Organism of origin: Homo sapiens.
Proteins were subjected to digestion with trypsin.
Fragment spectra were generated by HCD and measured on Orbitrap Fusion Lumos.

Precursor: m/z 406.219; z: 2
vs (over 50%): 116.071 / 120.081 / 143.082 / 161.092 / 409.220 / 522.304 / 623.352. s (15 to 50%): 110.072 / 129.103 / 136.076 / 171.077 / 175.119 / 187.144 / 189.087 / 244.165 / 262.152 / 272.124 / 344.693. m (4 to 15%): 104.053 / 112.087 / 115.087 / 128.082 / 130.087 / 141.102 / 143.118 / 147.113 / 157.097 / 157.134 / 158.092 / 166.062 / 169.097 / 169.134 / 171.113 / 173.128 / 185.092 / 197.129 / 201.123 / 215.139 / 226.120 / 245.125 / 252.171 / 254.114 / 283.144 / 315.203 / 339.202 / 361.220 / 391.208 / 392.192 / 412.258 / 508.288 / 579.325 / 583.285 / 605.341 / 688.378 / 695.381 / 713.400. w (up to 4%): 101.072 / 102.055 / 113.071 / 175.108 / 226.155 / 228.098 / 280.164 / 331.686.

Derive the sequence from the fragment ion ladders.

Precursor at m/z 406.219 and 2+, hence neutral mass 810.423 Da.

For the y series, read from the C-terminus and start from water plus a proton (19.018):
y1 175.119: +156.101 = R
y2 262.152: +87.033 = S
y3 409.220: +147.068 = F
y4 522.304: +113.084 = L/I
y5 623.352: +101.048 = T
The whole peptide (MH+) lies 188.08 above the last y ion, matching a gap, perhaps G + M, or S + T

Sequence with mass gaps: [188.08]TLFSR. Any L could be I.

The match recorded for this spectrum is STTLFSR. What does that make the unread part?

ST weighs 188.080, for the gap of 188.08.
Peptide mass: 810.424 Da (calculated).

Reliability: 99%
Ion assignments: 112.087 (immonium R-NH3) | 120.081 (immonium F) | 158.092 (y1-NH3) | 161.092 (a2) | 171.077 (b2-H2O) | 175.119 (y1) | 187.144 (internal TL-CO) | 189.087 (b2) | 197.129 (internal TL-H2O) | 215.139 (internal TL) | 245.125 (y2-NH3) | 262.152 (y2) | 272.124 (b3-H2O) | 391.208 (y3-H2O) | 392.192 (y3-NH3) | 409.220 (y3) | 522.304 (y4) | 605.341 (y5-H2O) | 623.352 (y5)